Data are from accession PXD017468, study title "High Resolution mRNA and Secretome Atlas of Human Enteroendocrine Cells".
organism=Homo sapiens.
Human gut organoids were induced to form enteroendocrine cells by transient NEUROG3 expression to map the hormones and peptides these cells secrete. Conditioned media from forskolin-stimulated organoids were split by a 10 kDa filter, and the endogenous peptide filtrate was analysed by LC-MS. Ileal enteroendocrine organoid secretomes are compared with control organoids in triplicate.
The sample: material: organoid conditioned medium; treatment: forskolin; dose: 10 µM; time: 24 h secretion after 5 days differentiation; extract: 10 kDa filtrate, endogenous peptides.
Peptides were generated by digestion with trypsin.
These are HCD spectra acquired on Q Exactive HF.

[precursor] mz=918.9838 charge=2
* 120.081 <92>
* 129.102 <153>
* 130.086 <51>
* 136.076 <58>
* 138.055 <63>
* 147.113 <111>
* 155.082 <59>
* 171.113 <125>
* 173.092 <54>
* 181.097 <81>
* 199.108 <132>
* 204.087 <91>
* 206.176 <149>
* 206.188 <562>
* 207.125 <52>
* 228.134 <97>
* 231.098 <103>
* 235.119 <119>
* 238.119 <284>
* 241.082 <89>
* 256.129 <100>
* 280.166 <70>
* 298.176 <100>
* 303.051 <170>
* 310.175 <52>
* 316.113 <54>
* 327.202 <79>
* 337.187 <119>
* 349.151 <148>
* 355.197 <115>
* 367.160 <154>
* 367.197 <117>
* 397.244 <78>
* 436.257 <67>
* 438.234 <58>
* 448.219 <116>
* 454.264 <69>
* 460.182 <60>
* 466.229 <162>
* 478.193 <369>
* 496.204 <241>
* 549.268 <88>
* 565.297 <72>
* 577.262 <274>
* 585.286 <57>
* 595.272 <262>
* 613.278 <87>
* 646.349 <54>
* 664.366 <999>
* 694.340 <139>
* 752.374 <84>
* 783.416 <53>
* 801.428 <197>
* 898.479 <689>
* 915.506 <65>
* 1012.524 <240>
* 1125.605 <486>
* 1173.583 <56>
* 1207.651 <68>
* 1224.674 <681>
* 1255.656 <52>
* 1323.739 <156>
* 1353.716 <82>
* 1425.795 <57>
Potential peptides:
* EEGPTVVLNPHPSLGYK, firm
PTMs: none
Elemental formula: C83H129N21O26
Bond coverage: 11 of 16
From protein: Chromogranin-A (CHGA, P10645)
Species: Homo sapiens
Measured neutral mass: 1835.953 Da
Peptide ends: one end was not made by the enzyme
Order not shown by the fragments: E1-G3, P4-T5, P12-L14
Peak identities:
* 120.081 <92> "?"
* 129.102 <153> "y1-H2O"
* 130.086 <51> "y1-NH3"
* 136.076 <58> "Imm-Y"
* 138.055 <63> "?"
* 147.113 <111> "y1"
* 155.082 <59> "int GP"
* 171.113 <125> "int LG"
* 173.092 <54> "?"
* 181.097 <81> "int PT-H2O"
* 199.108 <132> "int PT"
* 204.087 <91> "?"
* 206.176 <149> "?"
* 206.188 <562> "?"
* 207.125 <52> "int PH-CO"
* 228.134 <97> "int LN"
* 231.098 <103> "a2"
* 235.119 <119> "int PH"
* 238.119 <284> "int GPT-H2O"
* 241.082 <89> "b2-H2O"
* 256.129 <100> "int GPT"
* 280.166 <70> "int PTV-H2O"
* 298.176 <100> "int PTV"
* 303.051 <170> "?"
* 310.175 <52> "y2"
* 316.113 <54> "b3"
* 327.202 <79> "int VLN"
* 337.187 <119> "?"
* 349.151 <148> "?"
* 355.197 <115> "int GPTV"
* 367.160 <154> "?"
* 367.197 <117> "y3"
* 397.244 <78> "int PTVV"
* 436.257 <67> "?"
* 438.234 <58> "?"
* 448.219 <116> "?"
* 454.264 <69> "?"
* 460.182 <60> "?"
* 466.229 <162> "?"
* 478.193 <369> "?"
* 496.204 <241> "b5-H2O"
* 549.268 <88> "?"
* 565.297 <72> "?"
* 577.262 <274> "?"
* 585.286 <57> "a6"
* 595.272 <262> "b6-H2O"
* 613.278 <87> "b6"
* 646.349 <54> "y6-H2O"
* 664.366 <999> "y6"
* 694.340 <139> "b7-H2O"
* 752.374 <84> "?"
* 783.416 <53> "y7-H2O"
* 801.428 <197> "y7"
* 898.479 <689> "y8"
* 915.506 <65> "?"
* 1012.524 <240> "y9"
* 1125.605 <486> "y10"
* 1173.583 <56> "b11"
* 1207.651 <68> "y11-NH3"
* 1224.674 <681> "y11"
* 1255.656 <52> "?"
* 1323.739 <156> "y12"
* 1353.716 <82> "?"
* 1425.795 <57> "?"